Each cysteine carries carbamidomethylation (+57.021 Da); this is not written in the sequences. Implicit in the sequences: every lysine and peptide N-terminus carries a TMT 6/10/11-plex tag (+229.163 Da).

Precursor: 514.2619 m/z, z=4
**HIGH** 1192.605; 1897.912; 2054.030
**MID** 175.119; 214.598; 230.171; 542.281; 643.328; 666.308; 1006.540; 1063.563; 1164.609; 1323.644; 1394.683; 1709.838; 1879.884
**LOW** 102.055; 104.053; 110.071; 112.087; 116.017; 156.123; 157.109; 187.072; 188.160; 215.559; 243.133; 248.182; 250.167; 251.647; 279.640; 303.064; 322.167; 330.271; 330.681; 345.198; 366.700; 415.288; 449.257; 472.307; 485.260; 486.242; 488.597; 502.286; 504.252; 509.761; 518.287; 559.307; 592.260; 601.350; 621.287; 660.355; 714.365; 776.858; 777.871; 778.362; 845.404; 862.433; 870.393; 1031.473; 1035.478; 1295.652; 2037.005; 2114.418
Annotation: immonium E = 102.055, immonium M = 104.053, immonium R-NH3 = 112.087, y1-H2O = 157.109, y1 = 175.119, GE internal = 187.072, whole tag = 230.171, y4-NH3²⁺ = 243.133, y4²⁺ = 251.647, y6-NH3²⁺ = 322.167, y6²⁺ = 330.681, b1 = 345.198, GK internal = 415.288, GKG internal = 472.307, y4-NH3 = 485.260, y4 = 502.286, precursor-H2O⁴⁺ = 509.761, y5-NH3 = 542.281, y5 = 559.307, b3 = 592.260, GKGE internal = 601.350, y6-NH3 = 643.328, y6 = 660.355, y7-NH3 = 714.365, y8-NH3 = 845.404, y8 = 862.433, b5 = 1006.540, y10-NH3 = 1031.473, b6 = 1063.563, a7 = 1164.609, b7 = 1192.605, a8 = 1295.652, b8 = 1323.644, b9 = 1394.683, y14 = 1709.838, precursor = 2054.030
Rank 1: DSCGKGEMATGNGRR [high, 99%]
Elemental formula: C75[13C]8H142N26[15N]2O28S2 | Mass error: -0.7 ppm | Bond coverage: 10 of 14 | Protein's organism: Homo sapiens

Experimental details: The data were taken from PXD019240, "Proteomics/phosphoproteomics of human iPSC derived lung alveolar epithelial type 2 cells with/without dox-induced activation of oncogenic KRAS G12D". Derived from Homo sapiens. Sample details: strain: iPSC line with NKX2-1 GFP and SFTPC tdTomato reporters; material: iPSC-derived alveolar epithelial type 2 cells; genotype: doxycycline-inducible KRAS G12D in AAVS1; extract: whole proteome; tmt mix: doxycycline vs vehicle. Enzyme: trypsin. Measured on Q Exactive HF-X. The peak lists were processed by MaxQuant, which moves fragments of known charge to their 1+ m/z.